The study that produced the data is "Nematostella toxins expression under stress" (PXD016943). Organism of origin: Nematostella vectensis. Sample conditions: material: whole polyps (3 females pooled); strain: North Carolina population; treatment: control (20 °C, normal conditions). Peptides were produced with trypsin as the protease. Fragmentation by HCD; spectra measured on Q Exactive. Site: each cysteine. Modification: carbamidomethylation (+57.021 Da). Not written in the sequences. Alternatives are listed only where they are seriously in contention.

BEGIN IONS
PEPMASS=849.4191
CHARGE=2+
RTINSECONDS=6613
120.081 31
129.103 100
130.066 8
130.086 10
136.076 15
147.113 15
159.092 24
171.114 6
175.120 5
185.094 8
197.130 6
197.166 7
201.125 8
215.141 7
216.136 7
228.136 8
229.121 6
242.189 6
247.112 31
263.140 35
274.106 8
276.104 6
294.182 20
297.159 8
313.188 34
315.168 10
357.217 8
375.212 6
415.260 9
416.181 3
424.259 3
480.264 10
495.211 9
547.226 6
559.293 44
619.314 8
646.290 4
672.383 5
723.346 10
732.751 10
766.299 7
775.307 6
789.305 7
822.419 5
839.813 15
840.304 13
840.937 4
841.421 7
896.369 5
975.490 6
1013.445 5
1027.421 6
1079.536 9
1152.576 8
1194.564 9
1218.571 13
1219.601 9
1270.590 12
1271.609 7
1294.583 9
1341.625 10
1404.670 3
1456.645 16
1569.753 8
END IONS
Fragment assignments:
m/z 147.113: y1 +K
m/z 294.182: y2 +F
m/z 480.264: y3 +W
m/z 723.346: y5 +NE
m/z 822.419: y6 +V
m/z 1079.536: y8 +EQ
m/z 1194.564: y9 +D
m/z 1341.625: y10 +F
m/z 1456.645: y11 +D
m/z 1569.753: y12 +L
m/z 242.189: b2 +KL
m/z 357.217: b3 +D
m/z 619.314: b5 +FD
m/z 975.490: b8 +EQV
m/z 1218.571: b10 +NE
m/z 1404.670: b11 +W
m/z 129.103: y1-H2O
m/z 130.086: y1-NH3
m/z 120.081: F immonium
m/z 159.092: W immonium
Sequence: KLDFDEQVNEWFK
Posterior probability: 99%
Could also be: -
Modified residues: none | Molecular formula: C79H112N18O24 | Precursor mass error: +8.2 ppm | Intensity explained: 42% | Backbone bonds with an ion: 10 of 12 | From protein: Hsp70-interacting protein N-terminal domain-containing protein (NEMVEDRAFT_v1g79755, A7RFM8) | Location: 203-215 | Precursor neutral mass: 1696.824 Da | Cleavage: one end was not made by the enzyme | Residues whose order the peaks leave open: E6-Q7, N9-E10